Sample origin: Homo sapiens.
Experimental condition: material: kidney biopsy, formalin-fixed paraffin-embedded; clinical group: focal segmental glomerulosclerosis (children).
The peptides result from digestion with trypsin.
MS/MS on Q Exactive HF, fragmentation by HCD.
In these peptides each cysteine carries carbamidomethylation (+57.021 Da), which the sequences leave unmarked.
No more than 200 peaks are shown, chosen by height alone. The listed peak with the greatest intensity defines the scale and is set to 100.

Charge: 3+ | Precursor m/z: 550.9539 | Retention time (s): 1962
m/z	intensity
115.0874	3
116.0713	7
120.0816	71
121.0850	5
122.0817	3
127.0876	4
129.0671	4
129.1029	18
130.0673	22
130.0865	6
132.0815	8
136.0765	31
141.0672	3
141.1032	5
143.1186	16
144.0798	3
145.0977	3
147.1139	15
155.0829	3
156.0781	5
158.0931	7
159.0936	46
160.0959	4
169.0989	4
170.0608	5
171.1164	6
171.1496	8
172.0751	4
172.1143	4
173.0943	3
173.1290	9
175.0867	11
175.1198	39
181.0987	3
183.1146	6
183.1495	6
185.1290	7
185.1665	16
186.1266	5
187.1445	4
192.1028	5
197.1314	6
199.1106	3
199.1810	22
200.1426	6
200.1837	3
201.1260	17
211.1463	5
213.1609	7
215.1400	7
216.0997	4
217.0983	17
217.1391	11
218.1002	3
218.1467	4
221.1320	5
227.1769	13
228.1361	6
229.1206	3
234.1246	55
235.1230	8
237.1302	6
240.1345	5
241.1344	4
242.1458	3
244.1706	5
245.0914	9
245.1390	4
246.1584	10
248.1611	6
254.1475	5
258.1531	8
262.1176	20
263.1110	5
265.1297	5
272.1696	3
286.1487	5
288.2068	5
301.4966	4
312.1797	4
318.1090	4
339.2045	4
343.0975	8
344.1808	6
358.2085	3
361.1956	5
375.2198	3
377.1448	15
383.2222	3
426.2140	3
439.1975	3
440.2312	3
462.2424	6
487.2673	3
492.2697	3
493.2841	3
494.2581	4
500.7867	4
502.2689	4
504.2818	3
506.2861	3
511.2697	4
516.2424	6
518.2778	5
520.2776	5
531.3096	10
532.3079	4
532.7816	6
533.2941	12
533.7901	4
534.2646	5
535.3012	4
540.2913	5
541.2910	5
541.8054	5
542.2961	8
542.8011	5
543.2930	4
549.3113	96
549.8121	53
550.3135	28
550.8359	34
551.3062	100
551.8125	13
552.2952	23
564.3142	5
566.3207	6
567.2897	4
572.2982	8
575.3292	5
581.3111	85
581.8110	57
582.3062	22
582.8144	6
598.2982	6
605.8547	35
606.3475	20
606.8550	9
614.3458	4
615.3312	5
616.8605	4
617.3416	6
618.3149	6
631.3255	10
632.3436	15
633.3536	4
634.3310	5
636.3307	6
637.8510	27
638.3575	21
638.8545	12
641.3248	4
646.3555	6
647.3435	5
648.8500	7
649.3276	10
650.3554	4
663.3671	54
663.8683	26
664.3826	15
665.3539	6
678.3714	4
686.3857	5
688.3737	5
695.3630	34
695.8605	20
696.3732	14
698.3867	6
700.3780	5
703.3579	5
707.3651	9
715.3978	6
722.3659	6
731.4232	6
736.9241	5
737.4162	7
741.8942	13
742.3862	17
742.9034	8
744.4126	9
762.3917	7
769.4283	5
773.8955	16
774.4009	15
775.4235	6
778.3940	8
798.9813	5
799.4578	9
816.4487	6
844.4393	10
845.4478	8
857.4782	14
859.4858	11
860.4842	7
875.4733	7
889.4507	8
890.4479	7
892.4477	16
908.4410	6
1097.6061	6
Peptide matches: {"NFDIPK[+28.0313]EM[+15.9949]TGIWR": "highly likely"}
Mods: dimethylation on K6 and oxidation on M8; Formula: C75H115N19O21S; Error: +9.9 ppm; Intensity explained: 41%; Bond coverage: 9 of 12; Organism: Homo sapiens; Residues whose order the peaks leave open: N1-F2, E7-M8, G10-I11
Assigned peaks: F immonium (120.0816) | F immonium isotope (121.0850) | y1-NH3 (158.0931) | W immonium (159.0936) | W immonium isotope (160.0959) | y1 (175.1198) | a2 (234.1246) | b2-NH3 (245.0914) | b2 (262.1176) | y2 (361.1956) | b3 (377.1448) | y8-CH4SO++ (500.7867) | y4 (531.3096) | y4 isotope (532.3079) | y8++ (532.7816) | y9-CH4SO++ (549.3113) | y9-CH4SO++ isotope (549.8121) | y9-CH4SO++ 2nd isotope (550.3135) | y9-H2O++ (572.2982) | y9++ (581.3111) | y9++ isotope (581.8110) | y10-CH4SO++ (605.8547) | y5-H2O (614.3458) | y5-NH3 (615.3312) | y5 (632.3436) | y10++ (637.8510) | y10++ isotope (638.3575) | y10++ 2nd isotope (638.8545) | y11-CH4SO++ (663.3671) | y11-CH4SO++ isotope (663.8683) | y11++ (695.3630) | y11++ isotope (695.8605) | y7 (908.4410) | y9-CH4SO (1097.6061)